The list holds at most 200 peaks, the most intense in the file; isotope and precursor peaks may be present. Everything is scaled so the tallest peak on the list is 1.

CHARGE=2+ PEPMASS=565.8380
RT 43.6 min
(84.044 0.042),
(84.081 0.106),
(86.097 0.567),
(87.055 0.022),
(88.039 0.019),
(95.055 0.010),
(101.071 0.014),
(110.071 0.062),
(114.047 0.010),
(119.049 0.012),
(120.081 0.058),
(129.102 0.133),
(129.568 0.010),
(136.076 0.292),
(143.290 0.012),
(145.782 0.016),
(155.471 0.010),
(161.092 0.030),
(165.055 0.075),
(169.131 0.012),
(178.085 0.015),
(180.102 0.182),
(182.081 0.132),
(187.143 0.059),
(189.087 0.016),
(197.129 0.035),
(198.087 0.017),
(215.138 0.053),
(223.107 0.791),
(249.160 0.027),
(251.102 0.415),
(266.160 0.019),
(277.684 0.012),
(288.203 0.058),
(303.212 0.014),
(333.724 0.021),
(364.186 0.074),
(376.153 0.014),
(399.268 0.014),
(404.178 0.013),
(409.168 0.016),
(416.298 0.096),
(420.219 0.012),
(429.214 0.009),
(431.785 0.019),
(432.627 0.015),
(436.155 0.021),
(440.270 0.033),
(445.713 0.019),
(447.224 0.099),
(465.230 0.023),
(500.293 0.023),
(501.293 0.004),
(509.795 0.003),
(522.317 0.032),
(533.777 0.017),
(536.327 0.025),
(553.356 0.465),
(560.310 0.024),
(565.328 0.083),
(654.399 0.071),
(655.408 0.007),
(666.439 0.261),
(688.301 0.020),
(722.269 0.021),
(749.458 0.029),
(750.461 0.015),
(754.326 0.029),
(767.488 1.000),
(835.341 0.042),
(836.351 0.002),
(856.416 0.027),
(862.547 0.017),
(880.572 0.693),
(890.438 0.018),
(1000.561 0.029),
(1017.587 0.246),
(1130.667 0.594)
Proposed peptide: SYLTIHKRI [near certain]
Precursor mass error: +0.6 ppm | From protein: Zinc finger protein 558 (ZNF558, Q96NG5) | Protein's organism: Homo sapiens | Neutral mass: 1129.661 Da | Order not shown by the fragments: none
Labelled peaks: 84.081 (K-NH3 immonium), 86.097 (L/I immonium), 110.071 (H immonium), 136.076 (Y immonium), 187.143 (internal LT-CO), 197.129 (internal LT-H2O), 215.138 (internal LT), 223.107 (a2), 251.102 (b2), 266.160 (internal HK), 288.203 (y2), 333.724 (y5²⁺), 364.186 (b3), 399.268 (y3-NH3), 416.298 (y3), 431.785 (y7-H2O²⁺), 447.224 (b4-H2O), 465.230 (b4), 500.293 (b8²⁺), 522.317 (y8²⁺), 536.327 (y4-NH3), 553.356 (y4), 560.310 (b5-H2O), 666.439 (y5), 767.488 (y6), 880.572 (y7), 1130.667 (parent)

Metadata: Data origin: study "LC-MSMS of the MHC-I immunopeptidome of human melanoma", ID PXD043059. Species: Homo sapiens. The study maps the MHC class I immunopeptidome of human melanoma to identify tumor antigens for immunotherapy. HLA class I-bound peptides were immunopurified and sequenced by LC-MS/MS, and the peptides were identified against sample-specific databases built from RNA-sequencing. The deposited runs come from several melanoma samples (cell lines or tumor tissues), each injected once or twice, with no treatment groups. Conditions of this sample: extract: MHC class I immunoprecipitated peptides. Was there a digestion step? No, the peptides were measured without protease treatment. MS used: orbitrap.